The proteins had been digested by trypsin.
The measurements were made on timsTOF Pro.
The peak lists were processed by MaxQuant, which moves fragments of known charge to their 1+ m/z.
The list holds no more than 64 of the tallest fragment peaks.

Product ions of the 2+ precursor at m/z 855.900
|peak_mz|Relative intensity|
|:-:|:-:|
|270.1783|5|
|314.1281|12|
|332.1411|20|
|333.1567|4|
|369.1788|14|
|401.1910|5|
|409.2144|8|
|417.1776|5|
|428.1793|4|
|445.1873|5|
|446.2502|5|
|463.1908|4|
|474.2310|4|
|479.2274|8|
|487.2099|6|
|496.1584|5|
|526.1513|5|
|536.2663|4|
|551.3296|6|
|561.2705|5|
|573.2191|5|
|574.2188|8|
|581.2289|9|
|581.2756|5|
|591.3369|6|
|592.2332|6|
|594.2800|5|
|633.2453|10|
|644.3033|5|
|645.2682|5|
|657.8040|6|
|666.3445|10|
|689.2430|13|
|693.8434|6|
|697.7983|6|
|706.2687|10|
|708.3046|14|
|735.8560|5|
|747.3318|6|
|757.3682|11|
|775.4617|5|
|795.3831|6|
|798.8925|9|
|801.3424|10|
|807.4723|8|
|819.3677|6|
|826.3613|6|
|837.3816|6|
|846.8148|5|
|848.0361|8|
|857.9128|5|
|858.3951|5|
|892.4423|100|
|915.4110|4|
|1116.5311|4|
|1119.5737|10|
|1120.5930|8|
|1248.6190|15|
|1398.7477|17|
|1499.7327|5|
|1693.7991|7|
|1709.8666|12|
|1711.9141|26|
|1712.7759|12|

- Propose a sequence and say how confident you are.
  ETTMENIPEDGAYIK
Est. probability: 99%

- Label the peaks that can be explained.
  892.44 → y8
332.14 → b3
1248.62 → y11
689.24 → b6-NH3
706.27 → b6
1119.57 → y10
666.34 → y6
801.34 → b7-H2O
574.22 → b5-H2O
819.37 → b7
795.38 → y7
551.33 → y5
592.23 → b5
463.19 → b4

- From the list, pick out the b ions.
  b3, b4, b5, b6 and b7.

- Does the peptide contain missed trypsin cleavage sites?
  The peptide contains none.

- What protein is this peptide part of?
  Dynein axonemal heavy chain 3 (Dnah3, Q8BW94), residues 3971 to 3985.